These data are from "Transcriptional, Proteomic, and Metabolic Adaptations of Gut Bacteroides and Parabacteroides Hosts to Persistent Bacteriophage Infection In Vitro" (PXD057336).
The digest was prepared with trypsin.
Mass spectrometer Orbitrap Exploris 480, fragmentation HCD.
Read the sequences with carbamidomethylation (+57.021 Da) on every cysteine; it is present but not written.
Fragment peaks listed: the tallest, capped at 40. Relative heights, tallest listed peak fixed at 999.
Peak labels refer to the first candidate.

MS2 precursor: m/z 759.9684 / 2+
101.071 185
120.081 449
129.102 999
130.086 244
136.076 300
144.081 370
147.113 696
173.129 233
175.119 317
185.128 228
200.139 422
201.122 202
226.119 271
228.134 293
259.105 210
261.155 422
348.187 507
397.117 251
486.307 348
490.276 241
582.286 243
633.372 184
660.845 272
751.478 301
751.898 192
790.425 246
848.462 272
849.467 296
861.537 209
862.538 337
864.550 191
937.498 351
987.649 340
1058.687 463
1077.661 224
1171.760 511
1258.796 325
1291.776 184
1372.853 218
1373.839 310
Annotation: y1 +K = 147.113; y2 +N = 261.155; y3 +S = 348.187; b9 = 987.649; b10 +A = 1058.687; b11 +L = 1171.760; b12 +S = 1258.796; b13 +N = 1372.853; y1-H2O = 129.102; y1-NH3 = 130.086; imm(Q) = 101.071
Potential peptides:
1. (pyro)-QILLARPIVALSNK, very likely
Modifications: cyclisation to pyroglutamate on the N-terminus
Elemental formula: C70H123N19O18
Precursor error: -4.7 ppm
Bonds covered: 5 of 13
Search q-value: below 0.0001
Stretches of unproven order: Q1-V9